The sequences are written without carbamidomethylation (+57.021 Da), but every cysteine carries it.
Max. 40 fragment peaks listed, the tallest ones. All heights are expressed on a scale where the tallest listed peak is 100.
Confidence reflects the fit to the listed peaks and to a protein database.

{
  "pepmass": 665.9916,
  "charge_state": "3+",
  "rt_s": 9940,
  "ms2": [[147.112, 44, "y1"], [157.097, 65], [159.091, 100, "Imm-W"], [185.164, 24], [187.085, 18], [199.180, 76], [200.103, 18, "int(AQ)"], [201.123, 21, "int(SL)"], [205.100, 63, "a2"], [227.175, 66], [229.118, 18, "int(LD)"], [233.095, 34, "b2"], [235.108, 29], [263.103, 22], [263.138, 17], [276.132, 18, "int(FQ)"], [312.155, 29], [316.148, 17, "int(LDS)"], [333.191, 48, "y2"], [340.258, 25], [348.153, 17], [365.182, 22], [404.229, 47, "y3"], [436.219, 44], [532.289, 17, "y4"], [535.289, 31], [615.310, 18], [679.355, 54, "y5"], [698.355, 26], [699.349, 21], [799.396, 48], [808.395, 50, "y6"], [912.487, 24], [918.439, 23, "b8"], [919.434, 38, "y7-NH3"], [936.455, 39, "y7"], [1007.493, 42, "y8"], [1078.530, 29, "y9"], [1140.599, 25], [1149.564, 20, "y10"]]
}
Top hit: TMLDSLWAAAQEFQAWK
Confidence: 0.99
Runners-up: none found
Elemental formula: C92H134N22O26S
Theoretical neutral mass: 1994.9560 Da
Precursor mass error: -1.5 ppm
Explained intensity: 53%
Bond coverage: 11 of 16
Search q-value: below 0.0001
From protein: Triokinase/FMN cyclase (Tkfc, Q8VC30)
Protein's organism: Mus musculus
Observed mass: 1994.953 Da
Residues the ladder does not order: T1-M2, L3-W7

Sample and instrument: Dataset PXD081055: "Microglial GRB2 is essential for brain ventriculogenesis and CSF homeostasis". Organism of origin: Mus musculus. Whole brain lysed in RIPA, reduced, alkylated, chloroform/methanol precipitated, LysC/trypsin digested, C18 desalted; nanoLC (nanoACQUITY C18, 180 min gradient) on Q Exactive Plus, data-dependent top-20 HCD, label-free quantification. Experimental condition: material: whole brain; genotype: wild type (Grb2 fl/fl control). The protease here was trypsin. Acquisition details: instrument Q Exactive Plus, fragmentation HCD.